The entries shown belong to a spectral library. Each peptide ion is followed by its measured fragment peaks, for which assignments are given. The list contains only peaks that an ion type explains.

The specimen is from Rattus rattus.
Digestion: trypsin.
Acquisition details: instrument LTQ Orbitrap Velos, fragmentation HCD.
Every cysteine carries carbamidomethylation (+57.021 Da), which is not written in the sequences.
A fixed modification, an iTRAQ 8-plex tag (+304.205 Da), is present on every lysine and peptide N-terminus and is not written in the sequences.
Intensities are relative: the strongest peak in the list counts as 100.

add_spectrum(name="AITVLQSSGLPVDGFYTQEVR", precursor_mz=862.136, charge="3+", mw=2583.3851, ms2={101.0717: (11, "immonium Q"), 136.0761: (21, "immonium Y"), 158.0935: (7, "y1-NH3"), 169.1339: (74, "int. PV-CO"), 175.1194: (36, "y1"), 197.1291: (20, "int. PV"), 198.0877: (8, "int. QS-H2O"), 216.0981: (8, "int. QS"), 230.1139: (9, "int. TQ"), 242.1501: (13, "int. LQ"), 274.1877: (29, "y2"), 312.1559: (26, "int. PVD"), 320.1203: (8, "int. DGF"), 359.1552: (7, "int. TQE"), 369.1778: (10, "int. PVDG"), 376.2475: (100, "b1"), 403.2319: (9, "y3"), 461.3392: (14, "a2"), 489.3319: (57, "b2"), 572.3678: (72, "b3-H2O"), 590.3797: (78, "b3"), 632.3367: (11, "y5"), 661.4520: (12, "a4"), 671.4369: (52, "b4-H2O"), 672.4487: (14, "b4-H2O isotope"), 689.4479: (100, "b4"), 795.3894: (22, "y6"), 802.5295: (53, "b5"), 930.5832: (17, "b6"), 999.4848: (40, "y8"), 1114.5215: (22, "y9"), 1115.5201: (24, "y9 isotope"), 1143.6688: (10, "b9-H2O"), 1161.6555: (12, "b9"), 1310.6260: (24, "y11"), 1311.6277: (30, "y11 isotope"), 1312.6489: (12, "y11 2nd isotope")})
Match confidence: 0.99

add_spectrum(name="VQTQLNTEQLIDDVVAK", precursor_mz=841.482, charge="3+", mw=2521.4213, ms2={101.0711: (22, "immonium Q"), 102.0550: (9, "immonium E"), 198.0877: (12, "int. NT-H2O"), 203.1028: (9, "int. TE-CO"), 212.1030: (7, "int. QT-H2O"), 213.0871: (10, "int. TE-H2O"), 214.1553: (12, "int. QL-CO"), 216.0982: (22, "int. NT"), 228.1346: (7, "int. LN"), 229.1177: (8, "int. ID"), 230.1134: (12, "int. QT"), 231.0979: (16, "int. TE"), 240.0984: (16, "int. EQ-H2O"), 242.1504: (9, "int. QL"), 258.1087: (10, "int. EQ"), 305.2094: (21, "cleaved tag"), 330.1296: (13, "int. DDV"), 341.1463: (10, "int. TEQ-H2O"), 344.1451: (18, "int. IDD"), 359.1553: (11, "int. TEQ"), 376.2823: (12, "a1"), 404.2780: (100, "b1"), 451.3153: (64, "y1"), 522.3527: (74, "y2"), 532.3364: (70, "b2"), 615.3755: (15, "b3-H2O"), 621.4208: (50, "y3"), 633.3829: (26, "b3"), 720.4915: (8, "y4"), 733.4489: (10, "a4"), 743.4323: (15, "b4-H2O"), 761.4435: (89, "b4"), 846.5339: (9, "a5"), 874.5283: (56, "b5"), 950.5432: (11, "y6"), 988.5717: (37, "b6"), 1218.6613: (13, "b8")})
Match confidence: 0.99